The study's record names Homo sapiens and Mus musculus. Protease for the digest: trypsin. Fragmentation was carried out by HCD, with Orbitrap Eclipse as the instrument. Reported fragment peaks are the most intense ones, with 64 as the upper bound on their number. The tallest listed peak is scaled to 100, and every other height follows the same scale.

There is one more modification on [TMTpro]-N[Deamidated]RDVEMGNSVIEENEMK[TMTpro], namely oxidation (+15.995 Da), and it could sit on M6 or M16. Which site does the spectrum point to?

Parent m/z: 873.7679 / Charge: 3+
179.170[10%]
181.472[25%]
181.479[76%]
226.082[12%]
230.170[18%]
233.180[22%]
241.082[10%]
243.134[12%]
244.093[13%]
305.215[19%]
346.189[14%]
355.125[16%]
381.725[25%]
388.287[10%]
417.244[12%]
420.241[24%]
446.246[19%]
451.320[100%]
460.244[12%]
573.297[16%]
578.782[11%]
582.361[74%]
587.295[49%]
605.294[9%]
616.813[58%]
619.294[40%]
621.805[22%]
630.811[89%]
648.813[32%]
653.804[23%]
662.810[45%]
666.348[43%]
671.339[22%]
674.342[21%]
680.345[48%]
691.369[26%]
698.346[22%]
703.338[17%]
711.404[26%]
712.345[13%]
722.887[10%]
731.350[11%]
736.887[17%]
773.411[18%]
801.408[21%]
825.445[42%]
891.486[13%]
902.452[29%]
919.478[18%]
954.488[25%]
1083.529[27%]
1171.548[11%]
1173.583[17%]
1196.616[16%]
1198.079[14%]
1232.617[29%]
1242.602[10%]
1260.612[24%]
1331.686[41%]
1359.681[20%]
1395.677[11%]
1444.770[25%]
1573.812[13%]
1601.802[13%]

site: M6 | peptide: [TMTpro]-N[Deamidated]RDVEM[Oxidation]GNSVIEENEMK[TMTpro]. y2 at 582.361, b9^2+ at 662.810 and y4 at 825.445 will fit M6 but will not fit M16.

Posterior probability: 99%
Marked peaks: 451.320 -> y1 | 582.361 -> y2 | 662.810 -> b9^2+ | 825.445 -> y4 | 619.294 -> b8^2+ | 902.452 -> b5-NH3 | 1083.529 -> y6 | 691.369 -> b3 | 711.404 -> y3 | 954.488 -> y5 | 1260.612 -> b9-CH4SO | 420.241 -> b1 | 653.804 -> b9-H2O^2+ | 674.342 -> b3-NH3 | 1359.681 -> b10-CH4SO | 305.215 -> intact tag | 919.478 -> b5 | 773.411 -> b4-NH3 | 1173.583 -> b8-CH4SO | 703.338 -> b10-H2O^2+ | 1196.616 -> y7 | 346.189 -> b3^2+ | 1601.802 -> b12-CH4SO | 891.486 -> a5 | 712.345 -> b10^2+ | 460.244 -> b5^2+